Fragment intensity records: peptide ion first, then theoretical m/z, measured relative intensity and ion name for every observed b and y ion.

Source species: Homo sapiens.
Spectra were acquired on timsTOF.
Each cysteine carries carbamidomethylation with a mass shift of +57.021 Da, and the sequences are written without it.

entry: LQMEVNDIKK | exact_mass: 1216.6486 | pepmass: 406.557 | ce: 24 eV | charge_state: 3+
# m/e	Int.	ion
275.2078	100.0	y2
388.2918	60.6	y3
423.2400	48.1	y7^2
488.7602	56.9	y8^2
502.2330	38.7	b4
503.3188	46.2	y4
552.7896	85.0	y9^2
617.3617	73.1	y5
716.4301	70.0	y6
845.4727	48.1	y7

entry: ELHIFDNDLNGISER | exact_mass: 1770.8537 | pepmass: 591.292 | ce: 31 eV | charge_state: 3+
# m/e	Int.	ion
394.7167	65.1	y7^2
452.2302	90.5	y8^2
561.2991	42.6	y5
640.2993	27.8	y11^2
675.3420	100.0	y6
788.4261	39.6	y7
903.4531	45.0	y8
984.4421	33.1	b8
1097.5262	24.3	b9

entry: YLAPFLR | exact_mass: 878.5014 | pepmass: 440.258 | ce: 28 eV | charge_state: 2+
# m/e	Int.	ion
277.1547	26.8	b2
288.2030	46.7	y2
348.1918	26.8	b3
435.2714	21.8	y3
532.3242	81.0	y4
603.3613	100.0	y5
716.4454	44.5	y6

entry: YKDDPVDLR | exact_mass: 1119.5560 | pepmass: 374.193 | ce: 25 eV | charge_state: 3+
# m/e	Int.	ion
288.2030	18.8	y2
403.2299	100.0	y3
407.1925	41.8	b3
502.2984	26.2	y4
522.2195	23.4	b4
599.3511	25.4	y5
619.2722	44.1	b5
714.3781	18.4	y6

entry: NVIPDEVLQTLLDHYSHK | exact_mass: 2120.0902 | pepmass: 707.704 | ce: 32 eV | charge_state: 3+
# m/e	Int.	ion
214.1186	82.0	b2
327.2027	36.4	b3
424.2554	25.8	b4
534.2671	26.7	y4
668.3250	49.3	b6
671.3260	50.2	y5
786.3529	22.1	y6
849.4283	42.4	y14^2
897.9547	100.0	y15^2
899.4370	33.2	y7
954.4967	47.0	y16^2
1012.5211	26.7	y8
1113.5687	30.9	y9
1241.6273	12.0	y10
1354.7114	20.7	y11

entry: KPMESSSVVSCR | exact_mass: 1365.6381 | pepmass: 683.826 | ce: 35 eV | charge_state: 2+
# m/e	Int.	ion
226.1550	31.1	b2
422.1816	97.0	y3
486.2381	52.3	b4
521.2501	100.0	y4
573.2701	31.8	b5
707.3505	56.8	y6
794.3825	78.8	y7
846.4026	25.0	b8
881.4146	60.6	y8
945.4710	56.8	b9
1010.4572	53.8	y9
1141.4976	48.5	y10
1238.5504	53.8	y11

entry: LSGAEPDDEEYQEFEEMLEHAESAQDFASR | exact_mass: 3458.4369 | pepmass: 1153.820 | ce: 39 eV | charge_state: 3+
# m/e	Int.	ion
329.1819	100.0	b4
458.2245	57.9	b5
480.2565	48.9	y4
785.3312	24.8	b8
925.4047	28.6	y16^2
998.9389	63.1	y17^2
1218.5498	36.8	y11
1225.5024	43.6	b21^2
1334.5383	67.7	b12
1453.0907	39.1	y24^2
1501.6171	60.9	y25^2

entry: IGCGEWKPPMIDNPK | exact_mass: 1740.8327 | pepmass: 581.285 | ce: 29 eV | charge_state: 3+
# m/e	Int.	ion
244.1656	41.7	y2
456.2364	100.0	y8^2
586.3195	27.4	y5
706.3556	98.9	y12^2
798.3709	14.7	b14^2
814.4128	29.7	y7
814.8816	43.2	y14^2
831.3818	19.2	b7
911.4655	29.7	y8
1039.5604	22.6	y9

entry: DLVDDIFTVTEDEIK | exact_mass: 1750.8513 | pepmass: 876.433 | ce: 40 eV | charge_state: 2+
# m/e	Int.	ion
328.1867	71.5	b3
389.2395	61.0	y3
443.2137	100.0	b4
504.2664	92.7	y4
558.2406	66.7	b5
671.3246	56.1	b6
734.3567	65.9	y6
818.3931	51.2	b7
833.4251	62.6	y7
919.4407	47.1	b8
934.4728	60.2	y8
1081.5411	32.5	y9
1194.6252	26.8	y10
1309.6522	56.9	y11
1424.6791	72.4	y12
1523.7476	48.8	y13

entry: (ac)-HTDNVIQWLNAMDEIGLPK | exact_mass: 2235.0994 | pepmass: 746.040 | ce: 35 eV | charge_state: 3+
# m/e	Int.	ion
244.1656	29.0	y2
357.2496	33.3	y3
361.6770	72.0	b6^2
414.2711	82.3	y4
451.7362	66.7	y8^2
510.1943	23.7	b4
518.7460	55.9	b8^2
527.3552	36.0	y5
544.2762	43.6	y10^2
575.2880	59.7	b9^2
609.2627	100.0	b5
656.3978	45.2	y6
667.8280	39.8	b11^2
693.8579	53.8	y12^2
722.3468	60.2	b6
733.3483	30.1	b12^2
757.8872	38.2	y13^2
771.4247	51.1	y7
850.4053	51.6	b7
902.4652	60.7	y8
911.9250	41.4	b15^2
973.5023	31.2	y9
978.4984	43.0	y17^2
1036.4846	40.3	b8
1087.5452	44.1	y10
1149.5687	22.6	b9
1200.6293	51.1	y11
1386.7086	24.2	y12

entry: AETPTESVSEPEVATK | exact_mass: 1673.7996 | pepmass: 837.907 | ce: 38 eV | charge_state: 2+
# m/e	Int.	ion
201.0870	45.1	b2
302.1347	39.1	b3
319.1976	30.8	y3
500.2351	89.5	b5
629.2777	76.7	b6
644.3614	81.9	y6
716.3098	65.4	b7
773.4039	100.0	y7
815.3781	92.5	b8
860.4360	42.1	y8
902.4102	31.6	b9
959.5044	51.9	y9
1031.4528	45.9	b10
1046.5364	30.1	y10
1175.5790	30.8	y11
1373.6794	28.6	y13

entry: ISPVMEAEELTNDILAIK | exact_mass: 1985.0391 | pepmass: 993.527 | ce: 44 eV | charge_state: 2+
# m/e	Int.	ion
331.2340	35.8	y3
397.2445	59.1	b4
444.3181	57.9	y4
528.2850	60.4	b5
557.4021	100.0	y5
657.3276	29.6	b6
728.3647	23.9	b7
786.4720	66.0	y7
857.4073	47.2	b8
887.5197	22.6	y8
986.4500	34.6	b9
1000.6037	43.4	y9
1099.5339	45.9	b10
1129.6464	23.3	y10
1258.6890	23.3	y11
1329.7261	20.8	y12
1458.7687	42.8	y13
1589.8091	37.1	y14
1655.8197	39.6	b15

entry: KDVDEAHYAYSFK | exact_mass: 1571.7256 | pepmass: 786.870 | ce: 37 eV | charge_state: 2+
# m/e	Int.	ion
381.2133	58.1	y3
458.2245	64.3	b4
544.2766	96.4	y4
778.3770	100.0	y6
795.3632	51.8	b7
986.4730	33.0	y8
1115.5156	71.4	y9
1192.5270	26.8	b10
1230.5426	54.4	y10